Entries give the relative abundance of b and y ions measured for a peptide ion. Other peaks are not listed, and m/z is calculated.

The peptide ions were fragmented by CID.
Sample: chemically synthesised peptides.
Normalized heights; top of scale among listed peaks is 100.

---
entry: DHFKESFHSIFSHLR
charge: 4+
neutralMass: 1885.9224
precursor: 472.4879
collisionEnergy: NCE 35
mz_array: [859.478, 772.446, 744.331, 731.841, 688.325, 680.344, 659.362, 657.299, 615.823, 614.791, 591.306, 572.307, 571.611, 558.249, 545.619, 533.916, 528.257, 514.733, 512.294, 498.772, 496.597, 488.230, 459.219, 453.898, 446.203, 430.243, 425.262, 410.884, 400.162, 386.727, 381.873, 372.669, 343.491, 332.851, 330.185, 288.203, 256.651, 253.093, 213.135, 175.119]
intensity_array: [3, 6, 3, 3, 8, 25, 50, 6, 25, 11, 3, 8, 3, 14, 100, 8, 14, 11, 31, 31, 22, 6, 33, 28, 8, 31, 25, 33, 19, 6, 11, 6, 3, 25, 17, 22, 6, 36, 11, 6]
ion: ["y7+", "y6+", "b6+", "b12++", "b11++", "y11++", "y5+", "b5+", "y10++", "b10++", "y14+++", "y9++", "b14+++", "b9++", "y13+++", "b13+++", "b4+", "b8++", "y4+", "y8++", "y12+++", "b12+++", "b11+++", "y11+++", "b7++", "y7++", "y3+", "y10+++", "b3+", "y6++", "y9+++", "b6++", "b8+++", "y8+++", "y5++", "y2+", "y4++", "b2+", "y3++", "y1+"]

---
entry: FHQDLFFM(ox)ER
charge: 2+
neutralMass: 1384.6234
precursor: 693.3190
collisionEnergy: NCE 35
mz_array: [1211.519, 1101.503, 1082.476, 973.445, 935.441, 858.418, 788.373, 745.334, 641.304, 619.785, 606.263, 598.265, 551.255, 528.220, 451.197, 413.193, 321.156, 304.162, 285.135]
intensity_array: [6, 100, 3, 43, 8, 16, 17, 29, 20, 35, 1, 20, 1, 16, 7, 19, 6, 2, 67]
ion: ["b9+", "y8+", "b8+", "y7+", "b7+", "y6+", "b6+", "y5+", "b5+", "y9++", "b9++", "y4+", "y8++", "b4+", "y3+", "b3+", "b5++", "y2+", "b2+"]

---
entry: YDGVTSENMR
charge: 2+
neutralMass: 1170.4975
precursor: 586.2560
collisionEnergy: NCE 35
mz_array: [1008.441, 997.393, 893.415, 836.393, 752.310, 737.325, 636.277, 549.245, 536.235, 504.724, 447.211, 435.187, 420.202, 418.700, 369.166, 336.119, 306.159, 279.098, 175.119]
intensity_array: [2, 5, 22, 4, 2, 100, 27, 6, 6, 2, 1, 16, 5, 1, 2, 10, 1, 8, 2]
ion: ["y9+", "b9+", "y8+", "y7+", "b7+", "y6+", "y5+", "y4+", "b5+", "y9++", "y8++", "b4+", "y3+", "y7++", "y6++", "b3+", "y2+", "b2+", "y1+"]

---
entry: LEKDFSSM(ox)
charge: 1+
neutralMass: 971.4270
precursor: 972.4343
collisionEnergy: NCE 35
mz_array: [859.350, 807.388, 730.308, 720.356, 633.324, 602.213, 487.186, 486.256, 371.229, 340.117]
intensity_array: [5, 100, 76, 67, 77, 10, 10, 29, 5, 5]
ion: ["y7+", "b7+", "y6+", "b6+", "b5+", "y5+", "y4+", "b4+", "b3+", "y3+"]